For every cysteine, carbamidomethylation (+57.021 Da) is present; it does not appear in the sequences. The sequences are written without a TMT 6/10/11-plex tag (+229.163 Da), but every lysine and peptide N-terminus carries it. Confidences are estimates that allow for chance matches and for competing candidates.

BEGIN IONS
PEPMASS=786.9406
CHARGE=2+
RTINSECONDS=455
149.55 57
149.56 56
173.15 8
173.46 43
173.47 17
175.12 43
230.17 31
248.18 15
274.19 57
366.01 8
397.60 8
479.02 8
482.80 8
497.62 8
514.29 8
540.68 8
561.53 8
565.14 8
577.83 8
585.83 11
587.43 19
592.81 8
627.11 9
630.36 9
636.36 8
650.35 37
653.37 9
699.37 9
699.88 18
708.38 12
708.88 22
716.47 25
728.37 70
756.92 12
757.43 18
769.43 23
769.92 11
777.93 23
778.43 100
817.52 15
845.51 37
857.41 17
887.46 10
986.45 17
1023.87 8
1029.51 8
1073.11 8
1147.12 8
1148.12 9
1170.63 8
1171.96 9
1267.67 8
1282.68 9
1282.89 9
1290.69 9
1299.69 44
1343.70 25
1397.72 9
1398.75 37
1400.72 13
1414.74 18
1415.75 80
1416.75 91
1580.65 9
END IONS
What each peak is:
mz,ion
175.12,y1 +R
274.19,y2 +V
728.37,y6
857.41,y7 +E
986.45,y8 +E
587.43,b1 +K
716.47,b2 +E
845.51,b3 +E
585.83,b6++ +PNN
1299.69,b7 +E
650.35,b7++
1398.75,b8 +V
699.88,b8++
817.52,a3
777.93,p-H2O++
778.43,p-NH3++
230.17,whole tag
Putative peptide: KEEPNNEVR, almost certain, 99%
Chemical formula: C61[13C]8H115N17[15N]2O22
Explained intensity: 44%
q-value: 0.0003
Protein: Importin-95 (CTHT_0012280, G0S143)
Neutral mass: 1571.867 Da

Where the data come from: organism=Thermochaetoides thermophila. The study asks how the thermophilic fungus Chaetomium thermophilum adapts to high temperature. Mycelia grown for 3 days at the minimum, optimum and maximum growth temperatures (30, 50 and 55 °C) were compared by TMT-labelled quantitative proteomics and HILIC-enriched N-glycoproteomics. Experimental condition: strain: CGMCC 3.17990; material: mycelium; medium: CCM medium; time: 3 days growth; temperature: 30, 50 and 55 °C mixed in one TMT set; fraction: 4. Proteins were cut into peptides with trypsin. Data were collected with HCD fragmentation on Q Exactive Plus.